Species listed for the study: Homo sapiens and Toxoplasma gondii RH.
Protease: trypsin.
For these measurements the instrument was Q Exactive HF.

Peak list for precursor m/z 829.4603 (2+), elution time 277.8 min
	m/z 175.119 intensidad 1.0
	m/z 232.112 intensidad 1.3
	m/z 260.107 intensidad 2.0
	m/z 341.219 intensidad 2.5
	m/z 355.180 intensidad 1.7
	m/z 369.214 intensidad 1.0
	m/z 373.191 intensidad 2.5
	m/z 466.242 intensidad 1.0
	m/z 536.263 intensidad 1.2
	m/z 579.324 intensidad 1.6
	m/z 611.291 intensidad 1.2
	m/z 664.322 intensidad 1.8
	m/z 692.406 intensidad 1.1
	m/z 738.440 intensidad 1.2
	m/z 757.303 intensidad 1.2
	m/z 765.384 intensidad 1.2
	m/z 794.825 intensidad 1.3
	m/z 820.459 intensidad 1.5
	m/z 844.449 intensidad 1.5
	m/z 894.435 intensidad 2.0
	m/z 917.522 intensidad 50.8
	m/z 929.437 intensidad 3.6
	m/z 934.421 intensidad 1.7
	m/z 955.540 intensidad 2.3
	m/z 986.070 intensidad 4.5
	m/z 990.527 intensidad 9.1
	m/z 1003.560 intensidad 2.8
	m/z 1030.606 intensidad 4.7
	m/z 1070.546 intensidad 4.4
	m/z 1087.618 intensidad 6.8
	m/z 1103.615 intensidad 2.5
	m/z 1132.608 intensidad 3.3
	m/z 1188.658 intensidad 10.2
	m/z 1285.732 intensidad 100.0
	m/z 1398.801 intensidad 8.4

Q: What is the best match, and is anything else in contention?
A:
* QMLPTGIPQLLGFSR (confidence 99%)

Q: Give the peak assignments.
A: 175.119 (y1), 232.112 (a2), 260.107 (b2), 355.180 (b3-18), 369.214 (int LPTG), 373.191 (b3), 466.242 (y4), 579.324 (y5), 611.291 (b6-17), 692.406 (y6), 820.459 (y7), 917.522 (y8), 1030.606 (y9), 1087.618 (y10), 1188.658 (y11), 1285.732 (y12), 1398.801 (y13)